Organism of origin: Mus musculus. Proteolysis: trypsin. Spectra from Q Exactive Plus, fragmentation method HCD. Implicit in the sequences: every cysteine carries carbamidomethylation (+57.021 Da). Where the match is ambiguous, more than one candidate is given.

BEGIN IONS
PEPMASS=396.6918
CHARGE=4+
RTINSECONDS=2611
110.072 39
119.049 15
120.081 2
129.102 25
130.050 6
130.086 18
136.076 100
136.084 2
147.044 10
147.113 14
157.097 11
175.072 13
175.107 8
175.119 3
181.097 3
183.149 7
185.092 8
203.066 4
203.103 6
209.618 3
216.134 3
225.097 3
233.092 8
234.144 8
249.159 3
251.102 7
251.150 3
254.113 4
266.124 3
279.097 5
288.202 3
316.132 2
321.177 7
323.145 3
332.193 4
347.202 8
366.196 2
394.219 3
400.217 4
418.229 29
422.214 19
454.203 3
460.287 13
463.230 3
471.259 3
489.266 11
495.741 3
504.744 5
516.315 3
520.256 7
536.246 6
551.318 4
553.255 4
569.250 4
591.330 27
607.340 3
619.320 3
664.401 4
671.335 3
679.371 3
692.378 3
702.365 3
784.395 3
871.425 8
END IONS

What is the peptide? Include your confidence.
1. YDSPLHSASHAPSSK (secure)

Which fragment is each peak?
y1+	147.113
y2+	234.144
y3+	321.177
y4+	418.229
y4++	209.618
y5+	489.266
y8+	784.395
y9+	871.425
y10++	504.744
b2+	279.097
y1-H2O+	129.102
y1-NH3+	130.086
y2-H2O+	216.134
y4-H2O+	400.217
y5-H2O+	471.259
y10-H2O++	495.741
a2+	251.102
int. SP-CO	157.097
int. SS	175.072
int. SP	185.092
int. DS	203.066
int. HS	225.097
int. LH	251.150
imm H	110.072
imm Y	136.076